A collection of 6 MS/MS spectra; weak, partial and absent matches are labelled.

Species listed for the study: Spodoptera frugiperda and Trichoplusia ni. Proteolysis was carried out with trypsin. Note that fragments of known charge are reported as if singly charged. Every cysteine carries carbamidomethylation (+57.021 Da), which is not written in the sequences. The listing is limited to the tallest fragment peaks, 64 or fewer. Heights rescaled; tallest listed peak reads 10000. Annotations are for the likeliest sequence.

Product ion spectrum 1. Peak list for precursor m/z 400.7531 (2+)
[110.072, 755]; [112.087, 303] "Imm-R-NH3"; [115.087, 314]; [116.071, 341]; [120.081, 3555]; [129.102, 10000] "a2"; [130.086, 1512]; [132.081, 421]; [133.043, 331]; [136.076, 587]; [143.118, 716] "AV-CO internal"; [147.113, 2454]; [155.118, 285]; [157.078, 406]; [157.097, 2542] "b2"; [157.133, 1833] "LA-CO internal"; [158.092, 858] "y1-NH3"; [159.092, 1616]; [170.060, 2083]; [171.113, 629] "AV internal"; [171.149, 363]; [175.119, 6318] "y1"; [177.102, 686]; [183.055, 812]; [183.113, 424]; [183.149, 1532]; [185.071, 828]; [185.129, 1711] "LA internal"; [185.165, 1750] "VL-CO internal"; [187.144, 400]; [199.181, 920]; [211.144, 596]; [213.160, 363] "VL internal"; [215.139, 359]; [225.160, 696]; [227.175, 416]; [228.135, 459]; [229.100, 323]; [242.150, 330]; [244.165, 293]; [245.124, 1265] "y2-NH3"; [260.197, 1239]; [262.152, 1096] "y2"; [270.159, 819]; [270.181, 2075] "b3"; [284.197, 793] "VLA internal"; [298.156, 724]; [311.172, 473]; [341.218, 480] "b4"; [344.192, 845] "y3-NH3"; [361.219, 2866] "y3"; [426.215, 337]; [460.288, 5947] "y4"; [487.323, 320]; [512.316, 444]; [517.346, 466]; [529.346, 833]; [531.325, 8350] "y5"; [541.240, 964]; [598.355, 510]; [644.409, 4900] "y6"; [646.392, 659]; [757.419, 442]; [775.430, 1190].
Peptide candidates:
1. GVLAVVSR	95%
Theoretical neutral mass: 799.4916 Da | Error: +0.1 ppm | Order taken from the database: G1-V2

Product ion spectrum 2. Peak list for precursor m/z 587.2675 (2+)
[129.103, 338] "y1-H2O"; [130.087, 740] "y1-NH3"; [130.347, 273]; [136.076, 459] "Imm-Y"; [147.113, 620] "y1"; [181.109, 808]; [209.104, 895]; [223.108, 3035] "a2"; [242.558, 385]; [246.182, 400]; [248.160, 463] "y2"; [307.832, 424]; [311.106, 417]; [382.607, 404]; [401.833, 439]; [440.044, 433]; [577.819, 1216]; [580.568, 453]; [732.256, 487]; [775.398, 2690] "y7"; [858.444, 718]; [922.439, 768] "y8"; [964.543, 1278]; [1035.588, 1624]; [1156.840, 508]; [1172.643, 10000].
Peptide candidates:
1. SYM[Oxidation]GNNELTK isolated at M+1	85%
Theoretical neutral mass: 1171.5179 Da | Order taken from the database: S1-Y2, G4-L8

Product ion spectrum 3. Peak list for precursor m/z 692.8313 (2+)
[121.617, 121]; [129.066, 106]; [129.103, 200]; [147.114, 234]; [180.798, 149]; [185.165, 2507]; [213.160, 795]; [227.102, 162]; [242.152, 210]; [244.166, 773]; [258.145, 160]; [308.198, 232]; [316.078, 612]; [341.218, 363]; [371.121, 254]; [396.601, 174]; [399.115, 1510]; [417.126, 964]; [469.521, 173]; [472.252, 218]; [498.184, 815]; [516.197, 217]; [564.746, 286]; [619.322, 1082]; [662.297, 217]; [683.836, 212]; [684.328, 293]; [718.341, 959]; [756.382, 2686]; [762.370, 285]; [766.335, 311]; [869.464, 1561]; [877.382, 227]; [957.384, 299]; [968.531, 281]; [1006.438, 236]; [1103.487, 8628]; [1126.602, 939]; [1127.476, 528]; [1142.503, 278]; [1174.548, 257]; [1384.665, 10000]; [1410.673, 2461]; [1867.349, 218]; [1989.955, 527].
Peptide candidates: no peptide assigned

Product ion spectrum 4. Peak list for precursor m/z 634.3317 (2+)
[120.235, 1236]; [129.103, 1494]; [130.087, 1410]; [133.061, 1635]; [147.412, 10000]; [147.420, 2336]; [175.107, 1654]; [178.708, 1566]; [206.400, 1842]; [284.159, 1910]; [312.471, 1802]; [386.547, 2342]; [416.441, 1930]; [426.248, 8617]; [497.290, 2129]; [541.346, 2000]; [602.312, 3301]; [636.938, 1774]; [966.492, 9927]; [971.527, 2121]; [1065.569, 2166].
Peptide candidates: unknown

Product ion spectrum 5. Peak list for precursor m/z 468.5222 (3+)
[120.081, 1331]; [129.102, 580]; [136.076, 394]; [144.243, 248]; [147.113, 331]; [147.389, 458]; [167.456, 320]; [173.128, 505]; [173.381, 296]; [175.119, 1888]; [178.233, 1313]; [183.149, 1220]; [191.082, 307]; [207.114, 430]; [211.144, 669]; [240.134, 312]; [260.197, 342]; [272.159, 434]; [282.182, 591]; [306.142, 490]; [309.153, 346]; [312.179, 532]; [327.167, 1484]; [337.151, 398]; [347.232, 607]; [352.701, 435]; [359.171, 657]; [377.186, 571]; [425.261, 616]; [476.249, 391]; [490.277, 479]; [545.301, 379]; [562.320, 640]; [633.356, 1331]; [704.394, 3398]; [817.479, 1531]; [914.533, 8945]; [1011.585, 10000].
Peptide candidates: no confident match

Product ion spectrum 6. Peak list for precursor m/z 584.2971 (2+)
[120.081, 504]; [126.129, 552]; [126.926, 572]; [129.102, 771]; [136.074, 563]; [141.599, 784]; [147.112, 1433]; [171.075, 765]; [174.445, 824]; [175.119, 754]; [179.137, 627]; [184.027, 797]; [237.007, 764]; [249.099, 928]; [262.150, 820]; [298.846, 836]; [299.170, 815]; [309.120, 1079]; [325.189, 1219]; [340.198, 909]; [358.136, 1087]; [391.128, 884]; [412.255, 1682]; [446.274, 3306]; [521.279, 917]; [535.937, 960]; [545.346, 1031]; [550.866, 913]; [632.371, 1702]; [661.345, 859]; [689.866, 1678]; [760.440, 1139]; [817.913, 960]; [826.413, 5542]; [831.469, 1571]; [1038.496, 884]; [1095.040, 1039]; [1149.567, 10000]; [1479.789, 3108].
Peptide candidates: no confident match